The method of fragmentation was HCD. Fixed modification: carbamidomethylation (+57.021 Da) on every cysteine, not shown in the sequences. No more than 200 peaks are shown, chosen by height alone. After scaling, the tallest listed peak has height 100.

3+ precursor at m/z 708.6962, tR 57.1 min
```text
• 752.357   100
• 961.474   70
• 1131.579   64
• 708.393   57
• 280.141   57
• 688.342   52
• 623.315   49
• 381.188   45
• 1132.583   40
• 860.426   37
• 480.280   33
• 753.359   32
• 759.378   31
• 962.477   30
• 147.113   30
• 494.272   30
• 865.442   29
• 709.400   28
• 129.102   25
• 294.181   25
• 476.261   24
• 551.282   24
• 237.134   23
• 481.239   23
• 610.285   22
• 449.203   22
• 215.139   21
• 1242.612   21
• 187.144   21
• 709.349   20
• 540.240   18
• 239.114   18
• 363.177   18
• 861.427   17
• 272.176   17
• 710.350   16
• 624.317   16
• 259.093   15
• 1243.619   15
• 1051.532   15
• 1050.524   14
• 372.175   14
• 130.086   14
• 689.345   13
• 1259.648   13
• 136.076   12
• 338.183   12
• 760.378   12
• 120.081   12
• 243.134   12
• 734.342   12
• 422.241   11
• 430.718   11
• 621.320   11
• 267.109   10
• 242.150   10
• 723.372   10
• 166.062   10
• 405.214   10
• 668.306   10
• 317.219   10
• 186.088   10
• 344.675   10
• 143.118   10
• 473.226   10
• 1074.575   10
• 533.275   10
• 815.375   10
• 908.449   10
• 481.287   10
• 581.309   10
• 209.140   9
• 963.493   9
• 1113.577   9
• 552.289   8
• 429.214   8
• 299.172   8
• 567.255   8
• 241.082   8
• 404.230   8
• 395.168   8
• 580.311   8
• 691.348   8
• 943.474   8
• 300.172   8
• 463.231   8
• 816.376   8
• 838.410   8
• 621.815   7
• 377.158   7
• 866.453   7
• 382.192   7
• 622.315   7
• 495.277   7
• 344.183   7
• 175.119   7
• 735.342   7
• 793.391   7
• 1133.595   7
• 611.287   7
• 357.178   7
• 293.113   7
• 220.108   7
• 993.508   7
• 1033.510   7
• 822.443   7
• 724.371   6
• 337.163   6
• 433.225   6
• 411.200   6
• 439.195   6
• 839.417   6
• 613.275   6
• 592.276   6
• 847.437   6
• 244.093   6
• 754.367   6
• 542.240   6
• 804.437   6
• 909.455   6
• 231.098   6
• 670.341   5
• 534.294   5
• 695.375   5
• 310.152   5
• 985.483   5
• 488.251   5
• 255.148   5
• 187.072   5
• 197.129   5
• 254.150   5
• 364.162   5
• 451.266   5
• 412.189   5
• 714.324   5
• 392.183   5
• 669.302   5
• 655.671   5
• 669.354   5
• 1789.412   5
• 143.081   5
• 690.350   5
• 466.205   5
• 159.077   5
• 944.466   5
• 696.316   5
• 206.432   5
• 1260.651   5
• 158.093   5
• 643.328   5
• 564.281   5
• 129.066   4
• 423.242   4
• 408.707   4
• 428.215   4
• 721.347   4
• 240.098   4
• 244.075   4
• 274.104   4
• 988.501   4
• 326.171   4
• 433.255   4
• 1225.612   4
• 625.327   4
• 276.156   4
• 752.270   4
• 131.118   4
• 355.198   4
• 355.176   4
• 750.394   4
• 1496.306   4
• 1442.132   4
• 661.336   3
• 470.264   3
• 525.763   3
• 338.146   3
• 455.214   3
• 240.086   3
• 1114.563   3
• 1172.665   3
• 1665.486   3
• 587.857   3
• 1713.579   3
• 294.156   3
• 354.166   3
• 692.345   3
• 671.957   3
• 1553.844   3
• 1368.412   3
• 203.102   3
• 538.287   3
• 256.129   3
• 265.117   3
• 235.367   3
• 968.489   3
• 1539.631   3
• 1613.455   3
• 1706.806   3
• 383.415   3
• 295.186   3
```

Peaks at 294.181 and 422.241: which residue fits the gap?
The match is glutamine (Q): gap 128.060, residue mass 128.059.

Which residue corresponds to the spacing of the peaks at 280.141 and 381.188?
Peak-to-peak difference 101.047; matches threonine (T), residue mass 101.048.

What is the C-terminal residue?
The residue is lysine (K).

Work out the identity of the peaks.
b(6) 752.357
y(8) 961.474
y(10) 1131.579
b(2) 280.141
y(5) 688.342
b(5) 623.315
b(3) 381.188
y(10)+i 1132.583
y(7) 860.426
b(6)+i 753.359
y(6) 759.378
y(8)+i 962.477
y(1) 147.113
b(4) 494.272
b(7) 865.442
y(1)-H2O 129.102
y(2) 294.181
b(4)-H2O 476.261
y(4) 551.282
y(8)^2 481.239
int TI 215.139
y(11)-NH3 1242.612
int TI-CO 187.144
int HT 239.114
b(3)-H2O 363.177
y(7)+i 861.427
b(5)+i 624.317
int EE 259.093
y(11)-NH3+i 1243.619
b(9)+i 1051.532
b(9) 1050.524
int IEE 372.175
y(1)-NH3 130.086
y(5)+i 689.345
y(11) 1259.648
y(6)+i 760.378
imm(F) 120.081
int IE 243.134
b(6)-H2O 734.342
y(3) 422.241
y(7)^2 430.718
y(11)-H2O^2 621.320
int HE 267.109
int IQ 242.150
y(3)-NH3 405.214
int QG 186.088
y(5)^2 344.675
int TIEE 473.226
y(4)-H2O 533.275
y(10)-H2O 1113.577
y(4)+i 552.289
int IQG 299.172
int EE-H2O 241.082
y(3)-H2O 404.230
int HEQ 395.168
int HEQ-H2O 377.158
b(3)+i 382.192
b(4)+i 495.277
int TIE 344.183
b(6)-H2O+i 735.342
y(10)+2i 1133.595
b(8) 993.508
b(7)^2 433.225
int TTAH 411.200
int TAHE 439.195
b(7)-H2O 847.437
b(6)+2i 754.367
int HEQF 542.240
int EE-CO 231.098
int TAH 310.152
b(8)-H2O^2 488.251
int TI-H2O 197.129
b(1) 143.081
y(5)+2i 690.350
int AHEQ 466.205
y(11)+i 1260.651
int QG-CO 158.093
y(3)+i 423.242
int EIQG 428.215
int TIE-H2O 326.171
y(17)^3 661.336
b(9)^2 525.763
int AHE 338.146
y(10)-NH3 1114.563
int IEE-H2O 354.166
int TT 203.102
y(2)+i 295.186

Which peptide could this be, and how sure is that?
[Carbamyl]-VHTIEEIQGLTTAHEQFK (confidence 99%)